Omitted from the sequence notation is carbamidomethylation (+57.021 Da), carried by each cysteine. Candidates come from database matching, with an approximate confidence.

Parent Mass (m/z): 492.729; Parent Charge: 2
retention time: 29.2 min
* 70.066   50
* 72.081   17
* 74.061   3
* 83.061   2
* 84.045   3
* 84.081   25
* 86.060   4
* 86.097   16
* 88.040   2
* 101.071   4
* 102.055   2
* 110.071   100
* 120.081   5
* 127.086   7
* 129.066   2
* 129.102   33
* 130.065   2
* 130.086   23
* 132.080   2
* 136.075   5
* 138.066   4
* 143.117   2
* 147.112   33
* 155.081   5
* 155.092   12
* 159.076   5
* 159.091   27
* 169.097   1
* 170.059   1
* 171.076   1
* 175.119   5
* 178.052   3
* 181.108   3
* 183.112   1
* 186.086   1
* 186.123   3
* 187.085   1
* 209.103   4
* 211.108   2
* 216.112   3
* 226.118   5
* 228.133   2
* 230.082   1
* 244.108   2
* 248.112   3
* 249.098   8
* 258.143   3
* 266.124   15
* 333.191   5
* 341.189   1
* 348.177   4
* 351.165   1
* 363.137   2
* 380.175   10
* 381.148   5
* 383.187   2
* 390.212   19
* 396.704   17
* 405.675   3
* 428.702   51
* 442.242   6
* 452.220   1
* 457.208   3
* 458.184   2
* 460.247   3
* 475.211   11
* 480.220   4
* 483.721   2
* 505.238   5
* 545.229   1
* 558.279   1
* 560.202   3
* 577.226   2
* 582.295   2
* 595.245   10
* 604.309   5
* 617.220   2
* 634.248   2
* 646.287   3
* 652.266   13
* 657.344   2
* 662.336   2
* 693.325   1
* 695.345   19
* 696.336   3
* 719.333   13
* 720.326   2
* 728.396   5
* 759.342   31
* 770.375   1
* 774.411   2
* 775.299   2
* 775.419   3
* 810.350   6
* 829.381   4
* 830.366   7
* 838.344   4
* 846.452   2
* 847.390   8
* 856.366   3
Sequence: HQDVDGWK
Confidence: very strong, 99%
Mods: none | Elemental formula: C43H61N13O14 | Backbone bonds with an ion: 7 of 7 | Protein match: Laminin subunit gamma-2 (LAMC2, Q13753) | Residues the ladder does not order: none
Fragment matches: Imm-V at 72.081 | Imm-Q-NH3 at 84.045 | Imm-K-NH3 at 84.081 | Imm-D at 88.040 | Imm-Q at 101.071 | Imm-H at 110.071 | y1-H2O at 129.102 | y1-NH3 at 130.086 | y1 at 147.112 | Imm-W at 159.091 | internal-GW-CO at 216.112 | internal-GW at 244.108 | b2-H2O at 248.112 | b2-NH3 at 249.098 | b2 at 266.124 | y2 at 333.191 | y6-H2O++ at 351.165 | b3-H2O at 363.137 | b3 at 381.148 | y3 at 390.212 | internal-QDVD at 458.184 | b4 at 480.220 | p-H2O++ at 483.721 | y4 at 505.238 | b5 at 595.245 | y5 at 604.309 | b6 at 652.266 | y6 at 719.333 | a7 at 810.350 | y7-H2O at 829.381 | y7-NH3 at 830.366 | b7 at 838.344 | y7 at 847.390

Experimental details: The sample material stems from Homo sapiens. Method used for fragmentation: HCD.